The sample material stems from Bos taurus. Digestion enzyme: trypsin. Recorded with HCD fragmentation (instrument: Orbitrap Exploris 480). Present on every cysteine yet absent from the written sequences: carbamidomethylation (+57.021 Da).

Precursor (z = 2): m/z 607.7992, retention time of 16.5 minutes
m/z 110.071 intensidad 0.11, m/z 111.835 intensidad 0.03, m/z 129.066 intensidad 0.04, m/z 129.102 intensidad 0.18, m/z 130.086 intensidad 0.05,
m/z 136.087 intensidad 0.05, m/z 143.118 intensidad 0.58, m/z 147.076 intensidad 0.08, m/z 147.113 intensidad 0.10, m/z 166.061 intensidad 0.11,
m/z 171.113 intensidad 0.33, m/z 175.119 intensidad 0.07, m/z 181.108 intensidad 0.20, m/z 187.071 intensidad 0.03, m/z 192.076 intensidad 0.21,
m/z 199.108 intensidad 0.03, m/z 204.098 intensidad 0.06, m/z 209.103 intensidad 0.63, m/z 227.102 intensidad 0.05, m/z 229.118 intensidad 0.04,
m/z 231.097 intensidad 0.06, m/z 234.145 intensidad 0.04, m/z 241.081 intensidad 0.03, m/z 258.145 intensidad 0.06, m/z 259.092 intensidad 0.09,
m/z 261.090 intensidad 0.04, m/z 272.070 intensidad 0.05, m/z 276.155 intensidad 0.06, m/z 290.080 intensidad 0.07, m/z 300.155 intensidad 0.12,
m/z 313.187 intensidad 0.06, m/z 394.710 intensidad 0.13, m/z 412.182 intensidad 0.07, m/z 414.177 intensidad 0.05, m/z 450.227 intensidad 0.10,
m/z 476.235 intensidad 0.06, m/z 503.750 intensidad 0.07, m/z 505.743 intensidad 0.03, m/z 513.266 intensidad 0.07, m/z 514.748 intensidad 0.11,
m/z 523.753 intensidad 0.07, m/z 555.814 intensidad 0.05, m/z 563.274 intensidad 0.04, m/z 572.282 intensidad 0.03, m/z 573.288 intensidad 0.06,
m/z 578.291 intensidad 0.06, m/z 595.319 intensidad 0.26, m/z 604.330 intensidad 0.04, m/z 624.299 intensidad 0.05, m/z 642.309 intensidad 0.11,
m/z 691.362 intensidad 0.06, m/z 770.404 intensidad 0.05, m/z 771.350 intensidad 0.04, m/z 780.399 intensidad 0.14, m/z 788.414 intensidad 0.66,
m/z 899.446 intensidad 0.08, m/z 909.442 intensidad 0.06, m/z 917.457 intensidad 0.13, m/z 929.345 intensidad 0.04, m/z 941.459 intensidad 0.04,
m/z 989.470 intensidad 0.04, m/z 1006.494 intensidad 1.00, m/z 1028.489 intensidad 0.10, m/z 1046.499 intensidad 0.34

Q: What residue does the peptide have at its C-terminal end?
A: The residue is arginine (R).

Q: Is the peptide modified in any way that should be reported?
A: No, nothing to report.

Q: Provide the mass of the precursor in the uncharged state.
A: Evaluating 2 × (m/z − 1.00728) gives 1213.584 Da.

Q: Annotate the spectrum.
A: 175.119 [y1] | 595.319 [y5] | 780.399 [y7] | 909.442 [y8] | 1006.494 [y9] | 503.750 [y9++] | 572.282 [y10++] | 209.103 [b2] | 578.291 [y5-NH3] | 989.470 [y9-NH3] | 563.274 [y10-H2O++] | 181.108 [a2] | 412.182 [PEGQ internal] | 110.071 [imm(H)]

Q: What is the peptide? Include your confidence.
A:
1. AHPEGQPPPER (prob. 0.99)